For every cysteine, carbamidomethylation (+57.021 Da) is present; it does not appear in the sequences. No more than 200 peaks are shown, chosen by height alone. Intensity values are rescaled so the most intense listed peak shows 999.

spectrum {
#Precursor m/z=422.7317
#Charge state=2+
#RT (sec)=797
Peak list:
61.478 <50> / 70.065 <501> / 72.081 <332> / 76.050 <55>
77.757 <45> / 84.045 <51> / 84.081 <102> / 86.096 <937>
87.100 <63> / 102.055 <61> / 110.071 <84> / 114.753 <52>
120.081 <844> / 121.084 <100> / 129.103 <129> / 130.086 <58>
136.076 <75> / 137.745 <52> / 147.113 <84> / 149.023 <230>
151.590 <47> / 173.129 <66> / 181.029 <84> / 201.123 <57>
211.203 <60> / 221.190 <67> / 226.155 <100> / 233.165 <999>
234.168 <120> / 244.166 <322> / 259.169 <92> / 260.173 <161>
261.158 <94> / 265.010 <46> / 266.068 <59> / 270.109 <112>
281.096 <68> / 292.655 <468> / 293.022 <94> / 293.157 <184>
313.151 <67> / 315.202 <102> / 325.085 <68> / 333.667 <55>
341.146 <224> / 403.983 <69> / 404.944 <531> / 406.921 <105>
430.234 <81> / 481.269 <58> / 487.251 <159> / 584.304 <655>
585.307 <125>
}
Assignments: y1+ 147.113, y2+ 244.166, y3+ 315.202, y4+ 430.234, y5+ 487.251, y6+ 584.304, y6++ 292.655, b2+ 261.158, y1-H2O+ 129.103, y1-NH3+ 130.086, y2-H2O+ 226.155, a2+ 233.165, internal PGD 270.109, internal PGDA 341.146, immonium P 70.065, immonium K-NH3 84.081, immonium L/I 86.096, immonium F 120.081, immonium L/I iso1 87.100, immonium F iso1 121.084, a2+ iso1 234.168, y6++ iso1 293.157, y6+ iso1 585.307
Likeliest peptide: FIPGDAPK - 99%
Modifications: none
Molecular formula: C40H61N9O11
Calculated monoisotopic mass: 843.4491 Da
Precursor neutral mass: 843.449 Da
Stretches of unproven order: F1-I2

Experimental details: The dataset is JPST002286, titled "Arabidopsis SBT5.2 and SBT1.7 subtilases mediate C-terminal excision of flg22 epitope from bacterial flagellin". Cleaved with trypsin. The peptide ions were fragmented by HCD; the mass spectrometer was Q Exactive.